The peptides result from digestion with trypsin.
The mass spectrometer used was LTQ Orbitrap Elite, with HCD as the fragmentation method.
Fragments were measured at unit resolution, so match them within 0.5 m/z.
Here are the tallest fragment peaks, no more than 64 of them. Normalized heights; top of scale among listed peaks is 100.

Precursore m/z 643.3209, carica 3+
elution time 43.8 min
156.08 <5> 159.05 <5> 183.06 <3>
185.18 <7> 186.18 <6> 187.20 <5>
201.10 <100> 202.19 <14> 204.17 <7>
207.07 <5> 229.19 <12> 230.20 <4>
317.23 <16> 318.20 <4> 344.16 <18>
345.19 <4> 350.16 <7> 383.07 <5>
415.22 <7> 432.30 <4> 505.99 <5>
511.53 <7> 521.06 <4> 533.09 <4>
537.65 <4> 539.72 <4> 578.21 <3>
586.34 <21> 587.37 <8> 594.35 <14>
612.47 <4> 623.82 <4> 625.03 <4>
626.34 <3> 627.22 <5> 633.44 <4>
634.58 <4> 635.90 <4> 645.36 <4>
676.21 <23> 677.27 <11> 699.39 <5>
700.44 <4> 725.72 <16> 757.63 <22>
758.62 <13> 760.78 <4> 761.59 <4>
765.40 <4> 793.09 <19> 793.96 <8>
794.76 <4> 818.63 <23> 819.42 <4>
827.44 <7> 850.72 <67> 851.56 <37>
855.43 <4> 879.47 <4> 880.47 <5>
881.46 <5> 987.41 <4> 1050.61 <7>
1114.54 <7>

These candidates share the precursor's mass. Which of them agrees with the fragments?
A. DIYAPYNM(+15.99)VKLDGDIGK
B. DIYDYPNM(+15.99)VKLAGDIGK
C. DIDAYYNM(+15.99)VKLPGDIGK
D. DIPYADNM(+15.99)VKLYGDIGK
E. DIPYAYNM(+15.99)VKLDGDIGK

C

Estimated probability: 0.99
Peaks accounted for: 201.10: a2 | 204.17: y2 | 229.19: b2 | 317.23: y3 | 344.16: b3 | 432.30: y4 | 578.21: b5 | 586.34: y6 | 587.37: y6 M+1 | 594.35: y11(2+) | 676.21: y12(2+) | 699.39: y7 | 757.63: y13(2+) | 793.09: y14(2+) | 850.72: y15(2+) | 855.43: b7